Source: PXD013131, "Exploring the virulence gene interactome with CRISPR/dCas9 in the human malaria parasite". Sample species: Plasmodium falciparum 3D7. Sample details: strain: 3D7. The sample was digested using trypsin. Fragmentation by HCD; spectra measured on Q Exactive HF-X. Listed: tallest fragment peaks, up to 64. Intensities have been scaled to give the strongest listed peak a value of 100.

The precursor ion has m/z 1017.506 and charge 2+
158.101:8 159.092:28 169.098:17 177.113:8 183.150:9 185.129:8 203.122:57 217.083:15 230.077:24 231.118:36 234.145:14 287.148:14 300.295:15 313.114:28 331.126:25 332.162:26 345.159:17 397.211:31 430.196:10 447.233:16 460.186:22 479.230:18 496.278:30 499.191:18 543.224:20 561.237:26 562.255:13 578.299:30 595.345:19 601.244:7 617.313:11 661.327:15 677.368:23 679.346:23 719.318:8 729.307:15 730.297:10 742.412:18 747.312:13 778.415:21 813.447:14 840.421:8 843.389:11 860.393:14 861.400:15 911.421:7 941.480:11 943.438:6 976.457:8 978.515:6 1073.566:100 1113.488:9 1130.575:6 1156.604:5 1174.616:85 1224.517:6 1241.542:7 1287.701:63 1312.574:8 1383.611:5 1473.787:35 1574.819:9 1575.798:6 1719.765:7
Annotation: y2 = 234.145 | y3 = 397.211 | y4 = 496.278 | y5 = 595.345 | y6 = 742.412 | y7 = 813.447 | y9 = 1073.566 | y10 = 1174.616 | y11 = 1287.701 | y12 = 1473.787 | y13 = 1574.819 | b2 = 231.118 | b3 = 345.159 | b4 = 460.186 | b5 = 561.237 | b6 = 747.312 | b7 = 860.393 | y10-H2O = 1156.604 | b5-H2O = 543.224 | b6-H2O = 729.307 | b6-NH3 = 730.297 | b8-H2O = 943.438 | a2 = 203.122 | a6 = 719.318 | internal DT = 217.083 | internal ND = 230.077 | internal NDT-H2O = 313.114 | internal NDT = 331.126 | internal PYA = 332.162 | internal VNDT = 430.196 | internal PYAF = 479.230 | internal PYAFV = 578.299 | internal PYAFVV = 677.368 | immonium W = 159.092 | b7 13C = 861.400
Possible sequences:
1. MVNDTWITPYAFVVYSK (99%)
Mods: none
Elemental formula: C97H140N20O26S
Backbone bonds with an ion: 13 of 16
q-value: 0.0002
Source protein: Merozoite surface protein MSA180 (PF3D7_1014100, Q8IJQ4)
Protein positions: 1288-1304
Protein's organism: Plasmodium falciparum
Residues whose order the peaks leave open: M1-V2, P9-Y10, S16-K17